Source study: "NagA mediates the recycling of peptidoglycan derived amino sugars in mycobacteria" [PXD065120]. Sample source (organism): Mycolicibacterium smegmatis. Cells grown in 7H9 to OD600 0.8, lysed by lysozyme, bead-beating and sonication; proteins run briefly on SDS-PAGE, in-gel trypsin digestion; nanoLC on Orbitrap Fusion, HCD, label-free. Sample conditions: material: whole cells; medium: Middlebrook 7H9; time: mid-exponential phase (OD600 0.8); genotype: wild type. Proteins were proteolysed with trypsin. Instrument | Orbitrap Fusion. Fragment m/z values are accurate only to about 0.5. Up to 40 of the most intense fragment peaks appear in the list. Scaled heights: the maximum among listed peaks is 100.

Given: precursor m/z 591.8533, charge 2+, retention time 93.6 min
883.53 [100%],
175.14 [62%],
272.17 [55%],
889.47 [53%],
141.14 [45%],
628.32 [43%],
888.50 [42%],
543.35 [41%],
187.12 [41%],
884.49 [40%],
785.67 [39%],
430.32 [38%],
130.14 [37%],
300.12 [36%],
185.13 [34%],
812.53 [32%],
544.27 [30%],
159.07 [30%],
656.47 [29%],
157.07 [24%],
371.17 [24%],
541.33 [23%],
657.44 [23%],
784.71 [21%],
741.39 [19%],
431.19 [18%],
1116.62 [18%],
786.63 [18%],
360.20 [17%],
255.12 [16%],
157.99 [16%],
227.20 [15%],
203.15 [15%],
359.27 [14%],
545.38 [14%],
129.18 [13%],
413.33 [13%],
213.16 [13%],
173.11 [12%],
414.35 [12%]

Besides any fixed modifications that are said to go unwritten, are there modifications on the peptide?
Modifications to report: none.

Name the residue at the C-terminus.
Residue: arginine (R).

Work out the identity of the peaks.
{"y_1": 175.14, "y_5": 541.33, "y_6": 628.32, "y_7": 741.39, "y_8": 812.53, "y_9": 883.53, "b_2": 300.12, "y_1-H2O": 157.07, "y_2-NH3": 255.12, "y_2 or a_2": 272.17, "b_3 or y_3": 371.17, "imm. W": 159.07, "y_9 13C": 884.49}

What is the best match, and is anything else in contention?
#1 LWAALSGLVPR | 99%

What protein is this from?
Propionyl-CoA carboxylase (MSMEI_6399, I7FNF9), residues 162 to 172 (other genes whose proteins hold it: 1).

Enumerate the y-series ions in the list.
y1, y5, y6, y7, y8 and y9.

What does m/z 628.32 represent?
The peak at m/z 628.32 is assigned to y_6, which represents the last 6 residues (SGLVPR), charge 1+.